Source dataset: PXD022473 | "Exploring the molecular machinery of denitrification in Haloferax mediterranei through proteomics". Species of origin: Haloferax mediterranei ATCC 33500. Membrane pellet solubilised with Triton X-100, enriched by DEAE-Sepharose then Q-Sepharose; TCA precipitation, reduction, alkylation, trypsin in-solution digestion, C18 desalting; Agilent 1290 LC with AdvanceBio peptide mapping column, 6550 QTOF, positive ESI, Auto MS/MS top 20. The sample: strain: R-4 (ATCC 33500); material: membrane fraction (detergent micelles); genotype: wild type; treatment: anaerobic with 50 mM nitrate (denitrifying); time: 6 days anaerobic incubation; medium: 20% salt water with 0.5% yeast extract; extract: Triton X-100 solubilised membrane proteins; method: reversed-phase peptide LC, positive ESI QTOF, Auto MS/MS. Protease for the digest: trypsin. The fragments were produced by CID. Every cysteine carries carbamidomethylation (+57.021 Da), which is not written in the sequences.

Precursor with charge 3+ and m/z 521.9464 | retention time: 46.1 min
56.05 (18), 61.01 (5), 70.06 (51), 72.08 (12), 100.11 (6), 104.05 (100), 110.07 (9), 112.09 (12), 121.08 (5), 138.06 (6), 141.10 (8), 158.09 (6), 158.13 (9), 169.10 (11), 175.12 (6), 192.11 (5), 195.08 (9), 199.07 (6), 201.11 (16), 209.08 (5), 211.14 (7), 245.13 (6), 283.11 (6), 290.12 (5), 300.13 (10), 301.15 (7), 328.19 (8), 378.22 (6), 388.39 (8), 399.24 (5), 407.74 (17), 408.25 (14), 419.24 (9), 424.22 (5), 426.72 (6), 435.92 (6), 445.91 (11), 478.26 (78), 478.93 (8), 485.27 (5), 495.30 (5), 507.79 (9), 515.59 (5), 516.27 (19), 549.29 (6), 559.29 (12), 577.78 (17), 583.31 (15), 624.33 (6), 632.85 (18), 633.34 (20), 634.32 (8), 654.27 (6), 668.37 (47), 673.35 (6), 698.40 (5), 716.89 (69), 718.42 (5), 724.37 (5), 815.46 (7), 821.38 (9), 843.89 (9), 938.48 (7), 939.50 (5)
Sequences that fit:
  MPAVARPEGHVPFR (0.99)
PTMs: none; Calculated mass: 1562.8140 Da; Precursor error: +2.2 ppm; Intensity explained: 64%; Bonds covered: 9 of 13; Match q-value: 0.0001
Assignments: 175.12 [y1] | 419.24 [y3] | 328.19 [y5^2+] | 938.48 [y8] | 583.31 [y10^2+] | 632.85 [y11^2+] | 668.37 [y12^2+] | 445.91 [y12^3+] | 716.89 [y13^2+] | 478.26 [y13^3+] | 300.13 [b3] | 426.72 [b8^2+] | 158.09 [y1-NH3] | 624.33 [y11-NH3^2+] | 201.11 [a2] | 516.27 [p-NH3^3+] | 245.13 [int. PF] | 495.30 [int. PAVAR] | 70.06 [Imm-P] | 72.08 [Imm-V] | 104.05 [Imm-M] | 110.07 [Imm-H] | 112.09 [Imm-R-NH3] | 633.34 [y11^2+ isotope]